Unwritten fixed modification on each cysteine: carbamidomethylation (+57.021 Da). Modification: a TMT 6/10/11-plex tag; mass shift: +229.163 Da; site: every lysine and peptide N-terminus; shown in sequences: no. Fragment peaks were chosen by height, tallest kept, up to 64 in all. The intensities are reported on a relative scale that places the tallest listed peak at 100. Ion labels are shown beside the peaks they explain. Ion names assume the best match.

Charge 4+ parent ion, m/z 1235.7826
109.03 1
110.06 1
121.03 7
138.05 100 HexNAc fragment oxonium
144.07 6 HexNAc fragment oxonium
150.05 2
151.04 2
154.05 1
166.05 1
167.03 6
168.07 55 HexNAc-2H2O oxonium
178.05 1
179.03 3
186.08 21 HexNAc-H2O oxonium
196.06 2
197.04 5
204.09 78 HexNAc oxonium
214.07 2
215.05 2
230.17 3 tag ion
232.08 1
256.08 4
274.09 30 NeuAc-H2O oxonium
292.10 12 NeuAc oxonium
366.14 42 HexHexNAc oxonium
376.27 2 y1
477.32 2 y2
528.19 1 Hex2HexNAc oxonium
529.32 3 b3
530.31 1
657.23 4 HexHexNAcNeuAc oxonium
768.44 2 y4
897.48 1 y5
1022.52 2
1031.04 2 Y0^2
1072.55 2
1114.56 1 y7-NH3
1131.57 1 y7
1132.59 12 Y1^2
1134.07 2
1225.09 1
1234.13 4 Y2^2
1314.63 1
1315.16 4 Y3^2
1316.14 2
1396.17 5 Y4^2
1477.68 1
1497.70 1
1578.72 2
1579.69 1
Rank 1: ALDNSSLYAEYQTK carrying about 2879 Da of N-glycan of unsettled composition
Confidence: 0.90
Observed mass: 4939.101 Da

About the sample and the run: Species sampled: Equus caballus. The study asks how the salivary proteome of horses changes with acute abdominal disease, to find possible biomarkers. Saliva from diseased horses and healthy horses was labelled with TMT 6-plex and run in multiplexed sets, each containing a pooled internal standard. Sample details: material: saliva; mixed conditions: acute abdominal disease and healthy horses with pooled internal standard. Digestion: trypsin. Spectrometer: Q Exactive Plus.